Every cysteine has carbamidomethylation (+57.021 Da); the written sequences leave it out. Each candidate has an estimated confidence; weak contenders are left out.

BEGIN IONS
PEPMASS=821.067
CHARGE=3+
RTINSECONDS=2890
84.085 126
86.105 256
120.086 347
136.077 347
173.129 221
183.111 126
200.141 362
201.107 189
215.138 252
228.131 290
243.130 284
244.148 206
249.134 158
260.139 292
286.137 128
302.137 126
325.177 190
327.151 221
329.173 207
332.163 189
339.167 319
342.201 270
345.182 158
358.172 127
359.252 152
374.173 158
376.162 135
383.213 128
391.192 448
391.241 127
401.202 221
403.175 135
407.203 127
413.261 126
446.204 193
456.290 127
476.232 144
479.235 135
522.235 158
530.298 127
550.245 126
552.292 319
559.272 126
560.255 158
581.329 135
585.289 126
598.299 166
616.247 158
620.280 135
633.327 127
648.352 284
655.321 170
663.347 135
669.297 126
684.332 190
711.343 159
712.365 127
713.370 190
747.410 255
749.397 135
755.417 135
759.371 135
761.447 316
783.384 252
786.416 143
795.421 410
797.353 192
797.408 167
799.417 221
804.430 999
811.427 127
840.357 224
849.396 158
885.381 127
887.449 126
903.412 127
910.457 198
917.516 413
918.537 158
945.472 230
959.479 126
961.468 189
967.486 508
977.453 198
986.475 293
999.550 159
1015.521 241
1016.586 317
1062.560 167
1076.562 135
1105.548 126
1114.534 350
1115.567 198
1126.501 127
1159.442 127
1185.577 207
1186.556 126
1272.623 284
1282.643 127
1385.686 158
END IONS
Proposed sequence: NLYLAAETEALSAFGDGSVYLEK
Conf.: 90%
Modified residues: none
Elemental formula: C111H169N25O38
Calculated mass: 2460.2060 Da
Share of listed intensity explained: 18%
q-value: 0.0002
Residues whose order the peaks leave open: N1-L2, L4-A10, G17-K23
Peak labels: 136.077 -> immonium Y, 200.141 -> a2, 228.131 -> b2, 374.173 -> b3-NH3, 391.192 -> b3, 795.421 -> y7, 910.457 -> y8, 967.486 -> y9, 1114.534 -> y10, 1185.577 -> y11, 1272.623 -> y12, 1385.686 -> y13

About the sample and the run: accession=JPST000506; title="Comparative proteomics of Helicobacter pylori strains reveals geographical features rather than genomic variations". Sample details: organism: Helicobacter pylori. Peptides were generated by digestion with trypsin.